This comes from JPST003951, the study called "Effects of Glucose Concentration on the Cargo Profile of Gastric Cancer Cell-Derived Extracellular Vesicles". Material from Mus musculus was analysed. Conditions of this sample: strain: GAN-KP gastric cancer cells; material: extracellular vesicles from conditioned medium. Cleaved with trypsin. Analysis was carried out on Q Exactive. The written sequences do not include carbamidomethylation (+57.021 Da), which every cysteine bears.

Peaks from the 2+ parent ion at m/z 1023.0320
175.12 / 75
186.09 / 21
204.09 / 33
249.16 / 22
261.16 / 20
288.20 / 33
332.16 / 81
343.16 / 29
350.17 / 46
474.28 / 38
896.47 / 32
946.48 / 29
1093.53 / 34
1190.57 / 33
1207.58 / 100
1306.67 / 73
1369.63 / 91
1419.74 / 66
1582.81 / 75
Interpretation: TTFLYLVNFNKDDWIR (99%)
Mods: none
Precursor mass error: +3.7 ppm
Neutral mass: 2044.049 Da
Explained peaks:
- 1207.58: y9
- 332.16: b3-H2O
- 175.12: y1
- 1582.81: y12
- 1306.67: y10
- 1419.74: y11
- 350.17: b3
- 474.28: y3
- 1093.53: y8
- 288.20: y2
- 1190.57: y9-NH3
- 946.48: y7